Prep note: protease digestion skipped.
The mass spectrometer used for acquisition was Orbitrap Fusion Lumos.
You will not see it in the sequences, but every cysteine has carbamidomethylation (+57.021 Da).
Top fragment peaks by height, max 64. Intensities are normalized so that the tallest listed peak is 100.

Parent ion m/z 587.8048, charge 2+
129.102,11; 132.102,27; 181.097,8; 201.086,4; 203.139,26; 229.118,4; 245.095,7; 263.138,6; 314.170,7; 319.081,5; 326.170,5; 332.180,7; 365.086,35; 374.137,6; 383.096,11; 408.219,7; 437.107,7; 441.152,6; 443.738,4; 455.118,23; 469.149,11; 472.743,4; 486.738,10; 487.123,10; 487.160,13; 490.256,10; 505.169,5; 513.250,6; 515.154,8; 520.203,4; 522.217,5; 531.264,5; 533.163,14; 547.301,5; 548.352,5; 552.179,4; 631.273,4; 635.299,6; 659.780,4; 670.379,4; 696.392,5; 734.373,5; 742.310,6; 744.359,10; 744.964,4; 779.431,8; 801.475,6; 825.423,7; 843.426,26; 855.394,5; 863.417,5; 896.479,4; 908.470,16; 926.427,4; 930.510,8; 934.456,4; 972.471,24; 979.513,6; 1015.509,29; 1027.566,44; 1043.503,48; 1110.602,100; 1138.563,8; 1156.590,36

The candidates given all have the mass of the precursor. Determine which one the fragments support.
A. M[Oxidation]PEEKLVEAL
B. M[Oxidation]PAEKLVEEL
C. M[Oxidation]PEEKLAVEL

M[Oxidation]PEEKLVEAL, labeled A. Matching b and y ions: 14 for A, 5 for B and 9 for C.

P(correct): 99%
Peak labels: b9 at 1043.503, y9 at 1027.566, a9 at 1015.509, y1 at 132.102, y2 at 203.139, b7 at 843.426, b8 at 972.471, b8-CH4SO at 908.470, b6 at 744.359, b8 2+ at 486.738, b2-CH4SO at 181.097, y8 at 930.510, b7-CH4SO at 779.431, y3-H2O at 314.170, b7-H2O at 825.423, b2 at 245.095, y3 at 332.180, b9-CH4SO at 979.513, b3 at 374.137, b9-H2O 2+ at 513.250, y7 at 801.475, internal-PEEKLV at 696.392, b5 at 631.273